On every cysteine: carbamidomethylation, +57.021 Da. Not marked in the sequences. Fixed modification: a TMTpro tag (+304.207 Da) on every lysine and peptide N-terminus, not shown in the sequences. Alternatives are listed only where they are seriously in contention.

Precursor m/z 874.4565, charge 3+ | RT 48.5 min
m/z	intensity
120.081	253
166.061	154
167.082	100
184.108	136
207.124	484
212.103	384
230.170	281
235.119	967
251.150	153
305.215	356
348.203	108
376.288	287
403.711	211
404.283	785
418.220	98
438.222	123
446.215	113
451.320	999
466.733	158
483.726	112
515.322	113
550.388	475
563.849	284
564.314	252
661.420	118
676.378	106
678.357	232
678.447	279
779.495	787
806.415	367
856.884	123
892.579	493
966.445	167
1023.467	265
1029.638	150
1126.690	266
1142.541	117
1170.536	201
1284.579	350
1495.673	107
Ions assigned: 120.08 imm. F, 184.11 internal NP-CO, 207.12 internal PH-CO, 212.10 internal NP, 235.12 internal PH, 251.15 internal HL, 305.22 tag ion, 348.20 internal PHL, 376.29 a1, 404.28 b1, 446.22 internal PNPH, 451.32 y1, 515.32 y6²⁺, 550.39 y2, 563.85 y7²⁺, 564.31 b2, 661.42 y3-NH3, 676.38 internal PHLTQV, 678.36 b3, 678.45 y3, 779.50 y4, 806.42 b4, 856.88 b12-NH3²⁺, 892.58 y5, 966.45 b5, 1023.47 b6, 1029.64 y6, 1126.69 y7, 1142.54 a7, 1170.54 b7, 1284.58 b8, 1495.67 b10
Matches:
1. VCNQCGFNPNPHLTQVK | high
Monoisotopic mass: 2620.3499 Da | Intensity explained: 89% | Backbone bonds with an ion: 15 of 16 | Protein's organism: Rattus norvegicus | Order not fixed by the main ion series: P9-N10

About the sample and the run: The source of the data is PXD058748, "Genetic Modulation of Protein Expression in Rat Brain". The sample was sourced from Rattus norvegicus. Proteins were digested with trypsin. Acquired on Orbitrap Fusion with HCD.